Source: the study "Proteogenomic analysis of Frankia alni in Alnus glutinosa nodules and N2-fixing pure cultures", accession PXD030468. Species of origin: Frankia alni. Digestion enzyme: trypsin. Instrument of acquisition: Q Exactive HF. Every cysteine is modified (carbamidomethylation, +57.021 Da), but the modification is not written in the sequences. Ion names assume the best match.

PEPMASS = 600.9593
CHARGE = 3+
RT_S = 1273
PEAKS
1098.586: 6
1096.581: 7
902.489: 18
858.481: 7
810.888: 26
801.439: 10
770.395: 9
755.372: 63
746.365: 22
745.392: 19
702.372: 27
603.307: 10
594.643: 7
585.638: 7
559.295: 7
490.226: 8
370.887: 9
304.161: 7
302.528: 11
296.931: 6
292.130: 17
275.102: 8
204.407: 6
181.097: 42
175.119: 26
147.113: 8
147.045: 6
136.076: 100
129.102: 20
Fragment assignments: 175.119 is y1+, 304.161 is y2+, 490.226 is y4+, 603.307 is y5+, 702.372 is y6+, 801.439 is y7+, 902.489 is y8+, 1096.581 is y10+, 755.372 is y15++, 292.130 is b2+, 746.365 is y15-H2O++, 810.888 is y16-NH3++, 275.102 is b2-NH3+, 136.076 is imm(Y)
First choice: YQGGNNAGHTVVIGEER
Confidence: secure, 99%
Modifications: none
Monoisotopic mass: 1799.8551 Da
Matched intensity: 67%
Cleavages seen: 9 of 16
Protein: Adenylosuccinate synthetase (purA, Q0RBA3)
Position in protein: 33-49
Protein's organism: Frankia alni
Residues the ladder does not order: Y1-Q2, G3-A7, G8-H9, G14-E15